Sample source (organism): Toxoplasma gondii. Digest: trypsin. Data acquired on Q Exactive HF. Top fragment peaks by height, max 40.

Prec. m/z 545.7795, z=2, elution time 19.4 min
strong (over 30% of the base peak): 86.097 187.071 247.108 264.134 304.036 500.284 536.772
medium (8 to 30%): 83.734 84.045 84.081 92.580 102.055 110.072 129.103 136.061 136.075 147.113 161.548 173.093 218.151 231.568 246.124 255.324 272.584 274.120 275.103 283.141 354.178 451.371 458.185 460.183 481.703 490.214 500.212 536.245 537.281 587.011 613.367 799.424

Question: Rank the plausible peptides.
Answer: QYGELPANAK
How sure: very strong

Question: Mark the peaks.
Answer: 147.113 = y1; 218.151 = y2; 500.284 = y5; 613.367 = y6; 799.424 = y8; 129.103 = y1-H2O; 274.120 = b2-H2O; 275.103 = b2-NH3; 460.183 = b4-H2O; 264.134 = a2; 536.772 = parent-H2O++; 187.071 = GE internal; 283.141 = PAN internal; 354.178 = PANA internal; 84.045 = imm E-H2O; 84.081 = imm K-NH3; 86.097 = imm L/I; 102.055 = imm E; 136.075 = imm Y

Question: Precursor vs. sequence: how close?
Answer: Calculation gives m/z 545.7800, hence an error of -0.9 ppm.